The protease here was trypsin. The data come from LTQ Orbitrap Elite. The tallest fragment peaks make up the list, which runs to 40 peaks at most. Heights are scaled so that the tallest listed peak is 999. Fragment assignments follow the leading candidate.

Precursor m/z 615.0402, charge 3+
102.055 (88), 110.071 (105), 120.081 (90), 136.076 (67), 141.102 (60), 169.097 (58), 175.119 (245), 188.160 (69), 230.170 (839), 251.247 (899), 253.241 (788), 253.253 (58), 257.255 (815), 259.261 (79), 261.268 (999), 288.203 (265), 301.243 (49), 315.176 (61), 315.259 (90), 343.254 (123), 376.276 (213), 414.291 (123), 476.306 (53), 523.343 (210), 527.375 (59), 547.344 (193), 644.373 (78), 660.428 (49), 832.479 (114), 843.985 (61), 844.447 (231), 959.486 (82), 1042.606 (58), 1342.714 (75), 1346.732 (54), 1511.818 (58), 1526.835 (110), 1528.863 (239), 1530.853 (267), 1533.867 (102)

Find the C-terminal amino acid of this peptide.
Arginine (R).

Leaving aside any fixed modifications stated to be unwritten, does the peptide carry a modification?
The answer is yes: a TMT 6/10/11-plex tag on the N-terminus and a TMT 6/10/11-plex tag on K4.

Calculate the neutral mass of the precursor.
That works out to 1842.099 Da: (m/z − 1.00728) × 3.

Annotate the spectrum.
175.119 is y1 +R; 288.203 is y2 +L; 644.373 is y5 +INE; 844.447 is y7 +AE; 959.486 is y8 +D; 343.254 is b1 +(tmt)-L; 414.291 is b2 +A; 527.375 is b3 +I; 315.259 is a1; 102.055 is imm. E; 230.170 is whole tag

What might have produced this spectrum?
(tmt)-LAIK(tmt)DAEINELR
Chance of being right: 0.99

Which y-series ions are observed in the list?
y1, y2, y5, y7 and y8.

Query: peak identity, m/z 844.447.
m/z 844.447 represents y7, namely the last 7 residues (AEINELR), charge 1+.

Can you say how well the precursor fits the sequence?
The calculated m/z is 615.0400, so the error is +0.4 ppm.